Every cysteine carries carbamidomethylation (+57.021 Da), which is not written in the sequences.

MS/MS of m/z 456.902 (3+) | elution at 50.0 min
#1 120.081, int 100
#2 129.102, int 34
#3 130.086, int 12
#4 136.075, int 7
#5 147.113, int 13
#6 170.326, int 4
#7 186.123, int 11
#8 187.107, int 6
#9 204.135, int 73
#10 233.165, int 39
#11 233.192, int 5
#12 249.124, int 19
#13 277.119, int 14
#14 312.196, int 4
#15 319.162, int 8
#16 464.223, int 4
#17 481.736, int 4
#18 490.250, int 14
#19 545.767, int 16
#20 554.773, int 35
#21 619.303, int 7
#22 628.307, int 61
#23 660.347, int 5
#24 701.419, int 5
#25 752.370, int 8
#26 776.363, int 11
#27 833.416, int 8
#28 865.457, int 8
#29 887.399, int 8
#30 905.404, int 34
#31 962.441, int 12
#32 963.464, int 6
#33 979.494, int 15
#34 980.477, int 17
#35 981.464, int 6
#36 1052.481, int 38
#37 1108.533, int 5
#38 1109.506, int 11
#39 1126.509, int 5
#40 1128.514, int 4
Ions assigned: immonium F at 120.081; y1-H2O at 129.102; y1-NH3 at 130.086; immonium Y at 136.075; y1 at 147.113; y2-H2O at 186.123; y2-NH3 at 187.107; y2 at 204.135; a2 at 233.165; internal FE-CO at 249.124; internal FE at 277.119; y3 at 319.162; y8-NH3(2+) at 481.736; y8(2+) at 490.250; y9-H2O(2+) at 545.767; y9(2+) at 554.773; y10-H2O(2+) at 619.303; y10(2+) at 628.307; y6 at 752.370; y7 at 865.457; y8 at 979.494; y9 at 1108.533
Likeliest peptide: LFENLRNYDGK (confident)
Backbone bonds with an ion: 8 of 10
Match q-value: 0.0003
Protein match: Phosphopentomutase (PGM2, Q96G03)
Protein's organism: Homo sapiens
Stretches of unproven order: R6-Y8

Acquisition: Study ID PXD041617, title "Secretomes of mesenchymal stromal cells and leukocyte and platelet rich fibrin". Organism: Homo sapiens. The sample: material: L-PRF conditioned medium; extract: conditioned medium, 3 kDa ultrafiltration. Enzyme used for proteolysis: trypsin. Note that the data were acquired on LTQ Orbitrap Elite with HCD fragmentation.